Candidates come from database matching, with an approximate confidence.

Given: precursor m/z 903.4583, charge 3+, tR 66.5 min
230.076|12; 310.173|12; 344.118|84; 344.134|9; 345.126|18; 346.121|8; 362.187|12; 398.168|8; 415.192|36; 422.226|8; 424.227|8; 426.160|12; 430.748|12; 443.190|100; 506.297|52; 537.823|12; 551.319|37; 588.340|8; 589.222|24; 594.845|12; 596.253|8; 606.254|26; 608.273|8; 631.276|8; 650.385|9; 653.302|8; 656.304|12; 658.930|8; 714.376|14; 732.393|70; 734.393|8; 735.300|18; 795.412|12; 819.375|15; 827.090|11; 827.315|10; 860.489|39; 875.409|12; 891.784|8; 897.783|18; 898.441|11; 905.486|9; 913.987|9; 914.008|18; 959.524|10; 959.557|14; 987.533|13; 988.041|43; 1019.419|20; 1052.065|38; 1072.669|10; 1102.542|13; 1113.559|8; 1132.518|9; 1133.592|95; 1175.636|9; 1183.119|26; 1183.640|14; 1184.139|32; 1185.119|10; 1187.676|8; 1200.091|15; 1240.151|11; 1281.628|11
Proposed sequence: (+57.02)-GDNVYEFHLEFLDLVKPEPVYK (confidence 65%); GD(+57.02)NVYEFHLEFLDLVKPEPVYK (confidence 5%); another sequence or form (confidence 30%)
Localization is not certain.
Annotation for the first candidate:
- 310.173: y(2)
- 506.297: y(4)
- 732.393: y(6)
- 860.489: y(7)
- 430.748: y(7)^2+
- 959.557: y(8)
- 1187.676: y(10)
- 914.008: y(15)^2+
- 987.533: y(16)^2+
- 1052.065: y(17)^2+
- 1133.592: y(18)^2+
- 1183.119: y(19)^2+
- 1240.151: y(20)^2+
- 230.076: b(2)
- 344.118: b(3)
- 443.190: b(4)
- 606.254: b(5)
- 735.300: b(6)
- 1019.419: b(8)
- 1132.518: b(9)
- 631.276: b(10)^2+
- 875.409: b(14)^2+
- 1200.091: b(20)^2+
- 1281.628: b(21)^2+
- 714.376: y(6)-H2O
- 422.226: y(7)-NH3^2+
- 905.486: y(15)-NH3^2+
- 426.160: b(4)-NH3
- 589.222: b(5)-NH3
- 415.192: a(4)
- 897.783: parent-NH3^3+

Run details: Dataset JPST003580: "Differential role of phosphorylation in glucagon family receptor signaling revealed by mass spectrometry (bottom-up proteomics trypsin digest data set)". Taxonomy: Homo sapiens. Conditions of this sample: strain: FreeStyle 293-F; material: cells; treatment: glucagon (1-29); dose: 1 µM; time: 10 min. For digestion, trypsin was used.